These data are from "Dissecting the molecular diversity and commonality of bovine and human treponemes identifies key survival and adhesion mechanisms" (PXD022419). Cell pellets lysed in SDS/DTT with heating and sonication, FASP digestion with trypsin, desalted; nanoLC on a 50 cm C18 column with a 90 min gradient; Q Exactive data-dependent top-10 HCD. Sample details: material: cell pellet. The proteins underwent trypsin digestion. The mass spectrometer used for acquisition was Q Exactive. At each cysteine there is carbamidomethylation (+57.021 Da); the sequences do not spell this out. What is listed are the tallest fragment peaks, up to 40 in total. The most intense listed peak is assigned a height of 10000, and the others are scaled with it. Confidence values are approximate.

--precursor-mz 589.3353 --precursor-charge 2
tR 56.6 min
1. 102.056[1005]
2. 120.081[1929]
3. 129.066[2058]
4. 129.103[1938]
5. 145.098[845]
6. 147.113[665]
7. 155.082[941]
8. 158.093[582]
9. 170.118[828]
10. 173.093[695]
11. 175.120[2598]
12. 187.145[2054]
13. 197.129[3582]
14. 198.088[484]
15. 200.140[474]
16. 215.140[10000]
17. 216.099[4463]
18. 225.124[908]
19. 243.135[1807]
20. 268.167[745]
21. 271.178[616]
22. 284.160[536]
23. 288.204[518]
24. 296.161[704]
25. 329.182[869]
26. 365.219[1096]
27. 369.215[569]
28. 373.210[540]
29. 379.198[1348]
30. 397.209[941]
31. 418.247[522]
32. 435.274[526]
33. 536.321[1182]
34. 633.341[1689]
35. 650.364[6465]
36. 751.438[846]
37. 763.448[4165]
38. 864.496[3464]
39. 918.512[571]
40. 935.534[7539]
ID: EIATINTFLR [99%]
Chemical formula: C53H88N14O16 | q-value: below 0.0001 | Source protein: Large ribosomal subunit protein uL29 (rpmC, A0A0B7GXN8) | Measured neutral mass: 1176.656 Da
Annotated peaks:
* 102.056 = a1
* 120.081 = immonium F
* 145.098 = int AT-CO
* 155.082 = int AT-H2O
* 158.093 = y1-NH3
* 173.093 = int AT
* 175.120 = y1
* 198.088 = int NT-H2O
* 215.140 = a2
* 216.099 = int NT
* 225.124 = b2-H2O
* 243.135 = b2
* 271.178 = y2-NH3
* 288.204 = y2
* 296.161 = b3-H2O
* 329.182 = int TIN
* 397.209 = b4-H2O
* 418.247 = y3-NH3
* 435.274 = y3
* 536.321 = y4
* 633.341 = y5-NH3
* 650.364 = y5
* 763.448 = y6
* 864.496 = y7
* 918.512 = y8-NH3
* 935.534 = y8